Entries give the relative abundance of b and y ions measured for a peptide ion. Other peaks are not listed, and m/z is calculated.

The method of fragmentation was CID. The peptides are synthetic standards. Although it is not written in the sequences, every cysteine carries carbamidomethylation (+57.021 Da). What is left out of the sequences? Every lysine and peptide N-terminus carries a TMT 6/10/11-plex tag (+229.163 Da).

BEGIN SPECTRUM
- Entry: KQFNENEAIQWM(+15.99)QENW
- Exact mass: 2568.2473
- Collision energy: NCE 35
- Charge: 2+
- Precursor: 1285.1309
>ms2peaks
576.24/3 (y4)
587.43/11 (b1)
710.39/12 (b8++)
715.49/7 (b2)
723.28/6 (y5)
766.93/14 (b9++)
830.96/49 (b10++)
862.56/8 (b3)
909.36/8 (y6)
924.00/30 (b11++)
976.60/14 (b4)
997.51/13 (b12++)
1037.41/6 (y7)
1061.54/23 (b13++)
1105.64/24 (b5)
1126.06/42 (b14++)
1150.50/27 (y8)
1183.09/73 (b15++)
1219.68/16 (b6)
1221.54/10 (y9)
1348.73/36 (b7)
1350.58/2 (y10)
1419.76/47 (b8)
1464.62/2 (y11)
1532.85/100 (b9)
1660.91/60 (b10)
1846.99/25 (b11)
1994.02/6 (b12)
END SPECTRUM

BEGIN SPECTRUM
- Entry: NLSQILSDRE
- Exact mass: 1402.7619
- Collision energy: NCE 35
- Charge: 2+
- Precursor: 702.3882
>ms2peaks
304.16/66 (y2)
344.21/50 (b1)
366.70/1 (y6++)
419.19/4 (y3)
430.73/6 (y7++)
457.30/42 (b2)
474.24/2 (y8++)
506.22/16 (y4)
530.79/2 (y9++)
544.33/18 (b3)
619.30/23 (y5)
628.86/100 (b9++)
672.39/62 (b4)
732.39/12 (y6)
785.47/62 (b5)
860.45/9 (y7)
898.56/57 (b6)
947.48/43 (y8)
985.59/14 (b7)
1060.56/23 (y9)
1100.61/87 (b8)
END SPECTRUM

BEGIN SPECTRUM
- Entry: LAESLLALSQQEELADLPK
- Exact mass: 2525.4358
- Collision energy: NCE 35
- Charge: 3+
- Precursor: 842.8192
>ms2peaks
343.25/1 (b1)
376.28/5 (y1)
414.29/1 (b2)
473.33/100 (y2)
543.33/2 (b3)
586.41/16 (y3)
630.37/1 (b4)
700.39/2 (y10++)
701.44/21 (y4)
743.45/6 (b5)
772.48/11 (y5)
800.44/1 (y12++)
856.53/14 (b6)
885.56/3 (y6)
927.57/15 (b7)
1014.60/18 (y7)
1040.66/47 (b8)
1127.69/9 (b9)
1143.65/2 (y8)
1255.75/3 (b10)
1383.80/2 (b11)
1512.85/2 (b12)
END SPECTRUM

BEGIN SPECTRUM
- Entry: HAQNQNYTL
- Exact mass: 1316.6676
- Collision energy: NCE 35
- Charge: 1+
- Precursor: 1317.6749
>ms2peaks
367.23/2 (b1)
438.27/11 (b2)
566.32/18 (b3)
638.31/2 (y5)
680.37/25 (b4)
808.43/37 (b5)
880.42/2 (y7)
922.47/65 (b6)
951.45/5 (y8)
1085.53/100 (b7)
1186.58/48 (b8)
END SPECTRUM

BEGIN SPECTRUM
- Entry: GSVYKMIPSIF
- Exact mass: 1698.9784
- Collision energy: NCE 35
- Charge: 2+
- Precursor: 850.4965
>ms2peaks
279.17/2 (y2)
374.22/2 (b2)
463.26/9 (y4)
473.29/3 (b3)
497.31/21 (b5++)
562.83/73 (b6++)
576.34/1 (y5)
619.37/100 (b7++)
636.36/3 (b4)
663.89/1 (y9++)
667.90/5 (b8++)
707.38/2 (y6)
711.41/31 (b9++)
767.96/28 (b10++)
993.61/5 (b5)
1064.64/2 (y7)
1124.65/14 (b6)
1227.70/3 (y8)
1237.74/41 (b7)
1326.77/1 (y9)
END SPECTRUM

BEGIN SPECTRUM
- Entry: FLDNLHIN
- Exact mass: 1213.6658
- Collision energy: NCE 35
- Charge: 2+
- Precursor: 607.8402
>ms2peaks
246.14/1 (y2)
377.24/1 (b1)
383.20/4 (y3)
485.27/100 (b6++)
490.32/2 (b2)
541.81/29 (b7++)
719.39/5 (b4)
832.48/37 (b5)
969.54/6 (b6)
END SPECTRUM

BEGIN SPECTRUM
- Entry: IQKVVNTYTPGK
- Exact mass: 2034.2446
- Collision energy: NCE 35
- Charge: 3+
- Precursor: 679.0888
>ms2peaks
265.68/5 (y3++)
316.20/2 (y4++)
343.25/6 (b1)
376.28/10 (y1)
414.79/14 (b3++)
433.30/8 (y2)
464.32/28 (b4++)
471.31/3 (b2)
513.86/41 (b5++)
530.35/100 (y3)
570.88/44 (b6++)
621.40/55 (b7++)
631.40/43 (y4)
702.93/40 (b8++)
753.46/73 (b9++)
782.98/5 (y10++)
794.46/17 (y5)
828.57/1 (b3)
830.50/2 (b11++)
847.01/11 (y11++)
895.51/10 (y6)
927.64/2 (b4)
1009.55/17 (y7)
1026.71/4 (b5)
1108.62/6 (y8)
1140.75/2 (b6)
1207.69/1 (y9)
1241.80/1 (b7)
1404.86/1 (b8)
1505.91/4 (b9)
END SPECTRUM

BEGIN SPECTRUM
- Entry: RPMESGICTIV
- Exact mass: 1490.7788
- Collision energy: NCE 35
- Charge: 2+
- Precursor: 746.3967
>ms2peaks
386.27/7 (b1)
415.72/1 (b5++)
444.23/2 (b6++)
492.25/3 (y4)
500.78/5 (b7++)
580.79/27 (b8++)
614.36/5 (b3)
631.32/100 (b9++)
687.86/82 (b10++)
830.44/1 (b5)
887.46/3 (b6)
1000.54/12 (b7)
1106.52/4 (y10)
1160.58/2 (b8)
1261.62/8 (b9)
END SPECTRUM

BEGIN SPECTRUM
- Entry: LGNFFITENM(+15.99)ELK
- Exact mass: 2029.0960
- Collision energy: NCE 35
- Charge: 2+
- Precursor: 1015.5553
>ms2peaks
343.25/18 (b1)
376.28/91 (y1)
400.28/9 (b2)
489.36/45 (y2)
504.77/9 (y6++)
514.32/36 (b3)
618.40/18 (y3)
661.39/55 (b4)
808.46/82 (b5)
815.92/36 (y11++)
844.43/9 (y12++)
879.48/100 (y5)
921.54/91 (b6)
1022.59/18 (b7)
1109.57/45 (y7)
1151.63/64 (b8)
1222.66/27 (y8)
1265.67/18 (b9)
1369.72/18 (y9)
1516.79/9 (y10)
1541.75/27 (b11)
1630.83/9 (y11)
1654.83/27 (b12)
1687.86/18 (y12)
END SPECTRUM

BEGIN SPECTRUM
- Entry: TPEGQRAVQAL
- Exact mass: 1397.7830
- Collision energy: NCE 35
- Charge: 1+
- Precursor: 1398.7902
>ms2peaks
557.31/5 (b3)
614.33/2 (b4)
657.40/3 (y6)
742.39/6 (b5)
785.46/2 (y7)
842.48/100 (y8)
898.49/15 (b6)
969.53/4 (b7)
971.53/2 (y9)
1068.58/33 (y10)
1196.66/11 (b9)
1267.70/24 (b10)
END SPECTRUM

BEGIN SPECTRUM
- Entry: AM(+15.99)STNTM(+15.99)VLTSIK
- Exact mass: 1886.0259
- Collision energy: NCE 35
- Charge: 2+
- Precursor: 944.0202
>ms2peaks
376.28/100 (y1)
489.36/33 (y2)
576.39/67 (y3)
677.44/67 (y4)
790.52/67 (y5)
793.92/33 (y12++)
889.59/33 (y6)
1586.83/33 (y12)
END SPECTRUM

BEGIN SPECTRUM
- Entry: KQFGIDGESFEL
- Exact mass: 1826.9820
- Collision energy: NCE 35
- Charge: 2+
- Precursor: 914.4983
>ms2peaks
574.35/94 (b6++)
587.43/6 (b1)
602.86/5 (b7++)
667.38/28 (b8++)
681.31/2 (y6)
710.90/32 (b9++)
715.49/6 (b2)
784.43/27 (b10++)
848.95/100 (b11++)
862.56/6 (b3)
919.58/3 (b4)
1032.66/8 (b5)
1113.51/1 (y10)
1147.69/24 (b6)
1204.71/2 (b7)
1333.75/5 (b8)
1420.78/2 (b9)
END SPECTRUM

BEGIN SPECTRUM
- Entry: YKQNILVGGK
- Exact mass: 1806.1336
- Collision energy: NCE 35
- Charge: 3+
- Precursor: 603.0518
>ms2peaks
375.75/4 (b2++)
376.28/9 (y1)
393.23/3 (b1)
433.30/14 (y2)
439.78/12 (b3++)
490.32/98 (y3)
496.80/78 (b4++)
553.34/100 (b5++)
589.39/69 (y4)
609.88/69 (b6++)
659.42/93 (b7++)
687.93/21 (b8++)
702.47/56 (y5)
707.96/12 (y9++)
716.44/4 (b9++)
750.49/3 (b2)
815.56/7 (y6)
878.55/1 (b3)
929.60/3 (y7)
992.59/3 (b4)
1057.66/2 (y8)
1105.68/2 (b5)
1218.76/2 (b6)
1317.83/1 (b7)
END SPECTRUM